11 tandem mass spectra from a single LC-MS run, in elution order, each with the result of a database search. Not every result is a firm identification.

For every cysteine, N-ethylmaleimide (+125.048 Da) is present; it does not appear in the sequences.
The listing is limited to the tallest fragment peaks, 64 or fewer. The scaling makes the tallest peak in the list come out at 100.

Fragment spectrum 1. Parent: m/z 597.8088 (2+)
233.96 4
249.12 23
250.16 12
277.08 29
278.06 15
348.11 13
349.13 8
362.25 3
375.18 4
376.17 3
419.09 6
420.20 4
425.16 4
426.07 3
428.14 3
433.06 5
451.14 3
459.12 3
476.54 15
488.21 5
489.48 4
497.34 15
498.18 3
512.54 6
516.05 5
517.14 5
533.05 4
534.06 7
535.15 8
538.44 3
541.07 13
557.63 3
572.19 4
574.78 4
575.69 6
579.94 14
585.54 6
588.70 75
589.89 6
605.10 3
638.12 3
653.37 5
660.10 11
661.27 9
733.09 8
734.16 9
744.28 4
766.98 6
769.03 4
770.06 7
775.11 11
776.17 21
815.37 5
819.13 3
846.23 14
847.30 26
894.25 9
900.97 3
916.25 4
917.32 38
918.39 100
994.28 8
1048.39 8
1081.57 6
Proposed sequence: LYAADGDIVEK as its M+1 isotope, firm, 99%
Ion assignments: [(375.18, "y3"), (488.21, "y4"), (660.10, "y6"), (775.11, "y7"), (846.23, "y8"), (917.32, "y9"), (459.12, "y9(2+)"), (277.08, "b2"), (348.11, "b3"), (419.09, "b4"), (534.06, "b5"), (918.39, "b9"), (516.05, "b5-H2O"), (249.12, "a2")]

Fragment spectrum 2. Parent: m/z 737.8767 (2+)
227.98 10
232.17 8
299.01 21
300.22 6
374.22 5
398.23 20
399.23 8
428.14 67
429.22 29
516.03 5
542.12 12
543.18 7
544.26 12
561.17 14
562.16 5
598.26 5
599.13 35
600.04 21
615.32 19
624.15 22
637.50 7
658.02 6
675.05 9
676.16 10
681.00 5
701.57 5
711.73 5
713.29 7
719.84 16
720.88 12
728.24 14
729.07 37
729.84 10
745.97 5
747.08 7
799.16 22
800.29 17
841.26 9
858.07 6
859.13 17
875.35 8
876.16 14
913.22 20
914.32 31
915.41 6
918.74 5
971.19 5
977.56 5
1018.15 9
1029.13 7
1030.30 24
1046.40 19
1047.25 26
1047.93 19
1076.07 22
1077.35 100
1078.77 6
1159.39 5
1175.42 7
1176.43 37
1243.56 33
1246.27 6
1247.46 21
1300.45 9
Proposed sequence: NLAVYNAEGNPVGR as its M+1 isotope, fair, 80%; else NLAVYN(+0.98)AEGNPVGR, speculative, 15%
Ion assignments for the first candidate: [(232.17, "y2"), (428.14, "y4"), (542.12, "y5"), (599.13, "y6"), (799.16, "y8"), (913.22, "y9"), (1175.42, "y11"), (1246.27, "y12"), (624.15, "y12(2+)"), (227.98, "b2"), (299.01, "b3"), (398.23, "b4"), (561.17, "b5"), (675.05, "b6"), (875.35, "b8"), (1046.40, "b10"), (544.26, "b5-NH3"), (658.02, "b6-NH3"), (914.32, "b9-H2O"), (562.16, "b5 13C")]

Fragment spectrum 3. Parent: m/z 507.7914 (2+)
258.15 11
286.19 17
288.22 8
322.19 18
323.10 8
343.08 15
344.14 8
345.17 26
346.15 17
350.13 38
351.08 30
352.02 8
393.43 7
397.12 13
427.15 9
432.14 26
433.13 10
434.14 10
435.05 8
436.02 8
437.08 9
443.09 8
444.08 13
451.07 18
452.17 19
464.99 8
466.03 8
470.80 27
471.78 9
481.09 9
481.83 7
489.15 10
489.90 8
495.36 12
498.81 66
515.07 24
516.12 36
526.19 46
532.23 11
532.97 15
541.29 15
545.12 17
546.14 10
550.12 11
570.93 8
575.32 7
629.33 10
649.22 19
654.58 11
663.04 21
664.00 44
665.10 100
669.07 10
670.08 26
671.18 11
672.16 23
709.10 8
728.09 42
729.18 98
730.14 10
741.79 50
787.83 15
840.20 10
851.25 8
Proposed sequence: DGIGGVAVGIR as its M+1 isotope, firm, 98%
Ion assignments: [(288.22, "y2"), (345.17, "y3"), (444.08, "y4"), (515.07, "y5"), (728.09, "y8"), (343.08, "b4"), (669.07, "b8"), (481.09, "b6-H2O"), (709.10, "b9-NH3"), (258.15, "y5(2+) or a3")]

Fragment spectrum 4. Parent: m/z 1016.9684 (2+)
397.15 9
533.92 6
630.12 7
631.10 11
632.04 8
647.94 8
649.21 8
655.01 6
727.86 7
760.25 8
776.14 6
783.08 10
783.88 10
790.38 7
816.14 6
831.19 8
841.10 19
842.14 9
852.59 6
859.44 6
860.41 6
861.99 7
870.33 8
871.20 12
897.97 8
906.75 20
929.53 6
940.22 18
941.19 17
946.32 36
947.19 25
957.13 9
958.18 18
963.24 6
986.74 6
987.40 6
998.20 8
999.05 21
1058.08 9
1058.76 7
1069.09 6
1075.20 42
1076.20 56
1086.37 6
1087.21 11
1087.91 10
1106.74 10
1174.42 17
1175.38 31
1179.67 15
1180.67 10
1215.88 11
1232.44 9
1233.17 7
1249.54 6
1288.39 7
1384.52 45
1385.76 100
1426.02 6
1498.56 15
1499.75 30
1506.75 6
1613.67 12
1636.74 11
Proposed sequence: GYAQNN(+0.98)PIVEYQEESYK, tentative, 50%; else GYAQNNPIVEYQEESYK as its M+1 isotope, speculative, 25%; else GYAQN(+0.98)NPIVEYQEESYK, speculative, 10%
Ion assignments for the first candidate: [(397.15, "y3"), (655.01, "y5"), (783.08, "y6"), (946.32, "y7"), (1075.20, "y8"), (1174.42, "y9"), (1384.52, "y11"), (1499.75, "y12"), (1613.67, "y13"), (871.20, "y14(2+)"), (906.75, "y15(2+)"), (533.92, "b5"), (649.21, "b6"), (859.44, "b8"), (958.18, "b9"), (1087.21, "b10"), (1636.74, "b14"), (897.97, "y15-H2O(2+)"), (631.10, "b6-H2O"), (940.22, "b9-H2O"), (1232.44, "b11-H2O"), (947.19, "y7 13C")]

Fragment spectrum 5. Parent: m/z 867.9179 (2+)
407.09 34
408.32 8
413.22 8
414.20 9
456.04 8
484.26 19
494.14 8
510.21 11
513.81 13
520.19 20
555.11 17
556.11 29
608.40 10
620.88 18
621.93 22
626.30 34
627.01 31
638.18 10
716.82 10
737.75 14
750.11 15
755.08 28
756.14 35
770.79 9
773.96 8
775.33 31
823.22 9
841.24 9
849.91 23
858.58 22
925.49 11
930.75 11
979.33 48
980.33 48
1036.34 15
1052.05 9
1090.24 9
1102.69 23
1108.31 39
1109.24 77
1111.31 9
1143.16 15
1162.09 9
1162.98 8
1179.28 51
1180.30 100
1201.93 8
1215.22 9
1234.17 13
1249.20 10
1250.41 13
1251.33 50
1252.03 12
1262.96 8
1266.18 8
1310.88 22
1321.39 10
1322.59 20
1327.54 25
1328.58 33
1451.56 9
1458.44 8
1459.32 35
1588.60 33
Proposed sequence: ALVEAAAENDETLMEK as its M+1 isotope, firm, 99%
Ion assignments: [(407.09, "y3"), (520.19, "y4"), (979.33, "y8"), (1108.31, "y9"), (1179.28, "y10"), (1250.41, "y11"), (1321.39, "y12"), (775.33, "y14(2+)"), (413.22, "b4"), (484.26, "b5"), (626.30, "b7"), (1327.54, "b13"), (1458.44, "b14"), (456.04, "a5"), (555.11, "b6 or y9(2+)"), (858.58, "precursor-H2O(2+)")]

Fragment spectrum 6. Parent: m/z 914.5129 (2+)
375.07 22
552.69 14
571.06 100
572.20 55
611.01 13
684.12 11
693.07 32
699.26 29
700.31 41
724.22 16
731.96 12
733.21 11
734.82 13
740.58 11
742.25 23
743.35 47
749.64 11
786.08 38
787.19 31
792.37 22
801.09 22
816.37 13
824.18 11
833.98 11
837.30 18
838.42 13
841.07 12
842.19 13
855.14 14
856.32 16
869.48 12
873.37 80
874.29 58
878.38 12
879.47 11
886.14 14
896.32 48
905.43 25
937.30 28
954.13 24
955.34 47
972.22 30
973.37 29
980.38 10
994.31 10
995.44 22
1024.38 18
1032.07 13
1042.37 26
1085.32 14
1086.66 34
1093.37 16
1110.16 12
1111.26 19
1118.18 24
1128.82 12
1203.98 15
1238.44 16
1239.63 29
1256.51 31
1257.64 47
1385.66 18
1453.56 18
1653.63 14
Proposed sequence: ILSEADILVSSQPVTVR as its M+1 isotope, good, 90%; else ILSEADILVSSQ(+0.98)PVTVR, speculative, 10%
Ion assignments for the first candidate: [(375.07, "y3"), (571.06, "y5"), (699.26, "y6"), (786.08, "y7"), (873.37, "y8"), (972.22, "y9"), (1085.32, "y10"), (693.07, "y13(2+)"), (742.25, "b7"), (855.14, "b8"), (1256.51, "b12"), (856.32, "y8-NH3"), (611.01, "b6-H2O"), (724.22, "b7-H2O"), (837.30, "b8-H2O"), (1238.44, "b12-H2O"), (874.29, "y8 13C")]

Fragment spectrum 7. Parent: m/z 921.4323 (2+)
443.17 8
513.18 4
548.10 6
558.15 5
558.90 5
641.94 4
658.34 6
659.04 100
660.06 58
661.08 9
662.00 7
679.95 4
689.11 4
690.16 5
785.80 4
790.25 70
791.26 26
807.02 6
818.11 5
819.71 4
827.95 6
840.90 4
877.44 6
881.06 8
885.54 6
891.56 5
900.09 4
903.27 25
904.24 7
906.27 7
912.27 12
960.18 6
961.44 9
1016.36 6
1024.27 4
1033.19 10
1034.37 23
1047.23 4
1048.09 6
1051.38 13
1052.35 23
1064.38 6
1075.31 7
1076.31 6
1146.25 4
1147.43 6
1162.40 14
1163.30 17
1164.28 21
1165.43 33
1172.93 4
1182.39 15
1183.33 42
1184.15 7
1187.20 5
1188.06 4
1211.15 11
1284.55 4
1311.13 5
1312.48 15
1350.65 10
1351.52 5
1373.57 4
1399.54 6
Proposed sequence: SVTFMISDGIMPSNEGR as its M+1 isotope, firm, 99%
Ion assignments: [(659.04, "y6"), (790.25, "y7"), (903.27, "y8"), (1075.31, "y10"), (1162.40, "y11"), (877.44, "y16(2+)"), (1051.38, "b10"), (1182.39, "b11"), (443.17, "y8-H2O(2+)"), (548.10, "b5-H2O"), (1034.37, "b10-NH3"), (1164.28, "b11-H2O"), (791.26, "y7 13C"), (904.24, "y8 13C"), (1076.31, "y10 13C")]

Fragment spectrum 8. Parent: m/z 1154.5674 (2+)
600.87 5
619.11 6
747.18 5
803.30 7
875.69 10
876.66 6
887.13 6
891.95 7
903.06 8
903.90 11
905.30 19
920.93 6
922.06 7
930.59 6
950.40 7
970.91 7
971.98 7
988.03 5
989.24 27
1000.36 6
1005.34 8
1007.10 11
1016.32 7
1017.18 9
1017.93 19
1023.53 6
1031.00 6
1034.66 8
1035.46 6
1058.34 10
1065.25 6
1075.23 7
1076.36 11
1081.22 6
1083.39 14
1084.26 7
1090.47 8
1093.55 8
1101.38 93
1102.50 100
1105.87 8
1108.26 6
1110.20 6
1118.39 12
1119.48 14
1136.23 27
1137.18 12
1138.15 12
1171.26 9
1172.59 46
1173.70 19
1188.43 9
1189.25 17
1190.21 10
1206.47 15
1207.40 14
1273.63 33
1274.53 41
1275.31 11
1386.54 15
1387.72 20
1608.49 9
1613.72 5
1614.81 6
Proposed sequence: NMMTSENLITAPVGTTLDTAAR as its M+1 isotope, fair, 65%; else NMMTSEN(+0.98)LITAPVGTTLDTAAR, speculative, 20%; else N(+0.98)MMTSENLITAPVGTTLDTAAR, speculative, 5%
Ion assignments for the first candidate: [(747.18, "y7"), (905.30, "y9"), (1101.38, "y11"), (1172.59, "y12"), (1273.63, "y13"), (1386.54, "y14"), (1613.72, "y16"), (1206.47, "b11"), (1083.39, "y11-H2O"), (1016.32, "b9-H2O"), (1017.18, "b9-NH3"), (1118.39, "b10-NH3"), (1188.43, "b11-H2O"), (1084.26, "y11-H2O 13C"), (1173.70, "y12 13C"), (1614.81, "y16 13C")]

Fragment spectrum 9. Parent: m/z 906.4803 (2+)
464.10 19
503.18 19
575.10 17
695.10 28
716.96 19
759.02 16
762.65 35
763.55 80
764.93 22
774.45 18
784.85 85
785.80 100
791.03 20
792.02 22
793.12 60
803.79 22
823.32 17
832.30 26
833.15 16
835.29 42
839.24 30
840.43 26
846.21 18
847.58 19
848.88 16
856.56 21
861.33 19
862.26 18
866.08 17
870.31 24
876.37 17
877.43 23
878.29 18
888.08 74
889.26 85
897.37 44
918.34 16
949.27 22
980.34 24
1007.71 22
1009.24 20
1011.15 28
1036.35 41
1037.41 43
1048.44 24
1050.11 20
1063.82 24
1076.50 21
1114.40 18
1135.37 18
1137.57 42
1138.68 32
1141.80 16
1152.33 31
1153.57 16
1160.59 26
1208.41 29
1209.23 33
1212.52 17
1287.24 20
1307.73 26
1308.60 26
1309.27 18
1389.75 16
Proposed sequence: YGAIVVATGFDTINLEK as its M+1 isotope, tentative, 60%; else none of these, tentative, 40%
Ion assignments: [(503.18, "y4"), (1036.35, "y9"), (1137.57, "y10"), (1208.41, "y11"), (1307.73, "y12"), (1076.50, "b11-H2O"), (575.10, "a6"), (832.30, "y7 or b9"), (1138.68, "y10 13C")]

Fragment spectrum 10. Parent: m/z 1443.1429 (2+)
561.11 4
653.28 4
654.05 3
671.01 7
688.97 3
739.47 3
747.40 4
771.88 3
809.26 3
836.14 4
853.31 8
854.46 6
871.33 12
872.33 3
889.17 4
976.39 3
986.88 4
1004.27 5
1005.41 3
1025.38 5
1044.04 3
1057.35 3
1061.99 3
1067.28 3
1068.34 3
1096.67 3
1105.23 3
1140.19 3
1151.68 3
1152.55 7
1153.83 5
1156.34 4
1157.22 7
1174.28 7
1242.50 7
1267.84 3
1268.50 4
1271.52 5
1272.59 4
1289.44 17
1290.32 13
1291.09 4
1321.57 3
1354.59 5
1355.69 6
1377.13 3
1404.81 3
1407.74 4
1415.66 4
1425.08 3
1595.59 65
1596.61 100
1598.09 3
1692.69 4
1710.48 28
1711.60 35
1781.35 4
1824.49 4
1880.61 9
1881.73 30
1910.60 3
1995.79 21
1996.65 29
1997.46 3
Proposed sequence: NTADTSVTVDGLDPGSSYECSVWVEK as its M+1 isotope, good, 90%
Ion assignments: [(561.11, "y4"), (747.40, "y6"), (1354.59, "y10"), (1595.59, "y13"), (1710.48, "y14"), (1880.61, "y16"), (1995.79, "y17"), (889.17, "b9"), (1004.27, "b10"), (1174.28, "b12"), (1289.44, "b13"), (1692.69, "y14-H2O"), (871.33, "b9-H2O"), (1156.34, "b12-H2O"), (1271.52, "b13-H2O"), (976.39, "a10"), (1881.73, "a19"), (1005.41, "b10 13C"), (1272.59, "b13-H2O 13C"), (1290.32, "b13 13C"), (1711.60, "y14 13C"), (1996.65, "y17 13C")]

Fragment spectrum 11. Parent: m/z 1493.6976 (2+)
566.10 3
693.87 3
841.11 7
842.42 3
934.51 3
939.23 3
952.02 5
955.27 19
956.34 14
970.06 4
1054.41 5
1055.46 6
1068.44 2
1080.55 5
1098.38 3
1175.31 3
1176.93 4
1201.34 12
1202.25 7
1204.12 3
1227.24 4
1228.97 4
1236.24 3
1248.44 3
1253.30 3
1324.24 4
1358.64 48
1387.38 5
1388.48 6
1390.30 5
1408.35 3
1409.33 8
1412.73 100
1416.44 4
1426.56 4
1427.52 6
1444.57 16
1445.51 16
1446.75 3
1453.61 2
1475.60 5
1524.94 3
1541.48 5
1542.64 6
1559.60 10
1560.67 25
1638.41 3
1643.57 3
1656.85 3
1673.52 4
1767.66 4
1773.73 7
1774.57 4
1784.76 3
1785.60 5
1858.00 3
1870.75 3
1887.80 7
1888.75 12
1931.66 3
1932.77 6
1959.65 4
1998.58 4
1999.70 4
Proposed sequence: GVTGTVYEYGANTIDGGEFVNFQQYAGK as its M+1 isotope, tentative, 50%; else GVTGTVYEYGANTIDGGEFVN(+0.98)FQQYAGK, speculative, 15%; else GVTGTVYEYGAN(+0.98)TIDGGEFVNFQQYAGK, speculative, 15%; else GVTGTVYEYGANTIDGGEFVNFQ(+0.98)QYAGK, speculative, 5%; else none of these, speculative, 15%
Ion assignments for the first candidate: [(566.10, "y5"), (955.27, "y8"), (1054.41, "y9"), (1201.34, "y10"), (1444.57, "y13"), (1559.60, "y14"), (1773.73, "y16"), (1887.80, "y17"), (1098.38, "b11"), (1784.76, "b18"), (1931.66, "b19"), (1427.52, "y13-NH3"), (1542.64, "y14-NH3"), (1870.75, "y17-NH3"), (1767.66, "b18-NH3"), (956.34, "y8 13C"), (1202.25, "y10 13C"), (1445.51, "y13 13C"), (1774.57, "y16 13C")]

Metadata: The protease used was trypsin. How were the spectra acquired? On Orbitrap Fusion Lumos, using CID. Fragment tolerance: 0.5 m/z.